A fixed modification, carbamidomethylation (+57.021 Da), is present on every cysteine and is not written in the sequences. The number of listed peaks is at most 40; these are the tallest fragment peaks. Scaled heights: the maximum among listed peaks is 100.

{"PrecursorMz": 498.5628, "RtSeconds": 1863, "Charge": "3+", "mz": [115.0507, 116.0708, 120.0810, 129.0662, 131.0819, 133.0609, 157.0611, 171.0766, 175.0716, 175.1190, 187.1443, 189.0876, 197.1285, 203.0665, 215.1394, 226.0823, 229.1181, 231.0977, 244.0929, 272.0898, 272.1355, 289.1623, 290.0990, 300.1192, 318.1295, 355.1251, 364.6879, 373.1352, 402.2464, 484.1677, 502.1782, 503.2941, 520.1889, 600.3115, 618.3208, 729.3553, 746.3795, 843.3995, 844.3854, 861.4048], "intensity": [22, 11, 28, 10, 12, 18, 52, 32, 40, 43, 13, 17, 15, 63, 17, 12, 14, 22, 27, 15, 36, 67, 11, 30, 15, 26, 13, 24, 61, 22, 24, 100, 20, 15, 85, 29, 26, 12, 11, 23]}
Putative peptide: SDSTEIDQDTINR, probability 99%
Elemental formula: C58H96N18O28; Precursor error: +1.6 ppm; Share of listed intensity explained: 81%; Cleavages seen: 10 of 12; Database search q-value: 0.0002; Measured neutral mass: 1492.667 Da; Order not fixed by the main ion series: S1-D2, T4-E5
Marked peaks: 171.0766 -> int. ST-H2O, 175.0716 -> a2, 175.1190 -> y1, 187.1443 -> int. TI-CO, 189.0876 -> int. ST, 197.1285 -> int. TI-H2O, 203.0665 -> b2, 215.1394 -> int. TI, 229.1181 -> int. ID, 231.0977 -> int. TE, 244.0929 -> int. DQ, 272.0898 -> b3-H2O, 272.1355 -> y2-NH3, 289.1623 -> y2, 290.0990 -> b3, 300.1192 -> int. STE-H2O, 318.1295 -> int. STE, 364.6879 -> y6-H2O²⁺, 373.1352 -> b4-H2O, 402.2464 -> y3, 502.1782 -> b5-H2O, 503.2941 -> y4, 520.1889 -> b5, 600.3115 -> y5-H2O, 618.3208 -> y5, 729.3553 -> y6-NH3, 746.3795 -> y6, 843.3995 -> y7-H2O, 844.3854 -> y7-NH3, 861.4048 -> y7

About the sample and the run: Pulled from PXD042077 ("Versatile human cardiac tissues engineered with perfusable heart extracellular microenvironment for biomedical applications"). Sampled organism(s): Sus scrofa domesticus. Decellularized porcine heart extracellular matrix (HEM) hydrogel, used as a scaffold for engineered human cardiac tissues, was profiled by bottom-up proteomics. The design tests reproducibility across production batches from one donor (A#1–A#3) and across different donor hearts (A, B, C). Enzyme: trypsin. Instrument used: Q Exactive HF. Fragmentation used: HCD.